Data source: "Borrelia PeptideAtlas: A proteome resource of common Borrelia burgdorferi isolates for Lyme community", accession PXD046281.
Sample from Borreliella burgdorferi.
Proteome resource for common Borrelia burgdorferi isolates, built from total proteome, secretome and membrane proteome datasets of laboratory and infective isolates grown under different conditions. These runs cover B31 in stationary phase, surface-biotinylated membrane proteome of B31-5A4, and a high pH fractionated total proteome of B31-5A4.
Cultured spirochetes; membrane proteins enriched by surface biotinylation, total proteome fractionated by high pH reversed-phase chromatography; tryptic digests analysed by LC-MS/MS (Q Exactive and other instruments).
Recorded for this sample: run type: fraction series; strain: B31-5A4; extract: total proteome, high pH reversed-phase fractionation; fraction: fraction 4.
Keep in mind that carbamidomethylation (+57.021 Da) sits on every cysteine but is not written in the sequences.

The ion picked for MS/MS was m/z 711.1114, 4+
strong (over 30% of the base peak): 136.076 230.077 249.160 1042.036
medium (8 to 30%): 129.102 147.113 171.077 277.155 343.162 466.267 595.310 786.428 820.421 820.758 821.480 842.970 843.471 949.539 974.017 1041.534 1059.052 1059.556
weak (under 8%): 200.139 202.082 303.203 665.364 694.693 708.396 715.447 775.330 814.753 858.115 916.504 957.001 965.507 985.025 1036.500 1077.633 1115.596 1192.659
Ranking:
#1 (+42.01)-YIDNISM(+15.99)DFILEHDKQLIEYGVK | 90%
Modifications: acetylation on the N-terminus and oxidation on M7; Chemical formula: C129H197N29O41S; Precursor mass error: +7.8 ppm; Matched intensity: 56%; Bonds covered: 14 of 22; Precursor neutral mass: 2840.416 Da; Residues the ladder does not order: Y1-M7, L11-E12, G21-V22
Ion assignments:
- 136.076: immonium Y
- 230.077: DN internal
- 974.017: y16^2
- 843.471: y14^2 isotope
- 842.970: y14^2
- 343.162: IDN internal
- 786.428: y13^2
- 595.310: y5
- 129.102: y1-18
- 466.267: y4
- 949.539: y8
- 147.113: y1
- 821.480: y7
- 916.504: y15^2
- 708.396: y6
- 1077.633: y9
- 1192.659: y10
- 303.203: y3
- 665.364: y11^2
- 202.082: DN-28 internal
- 965.507: y16-17^2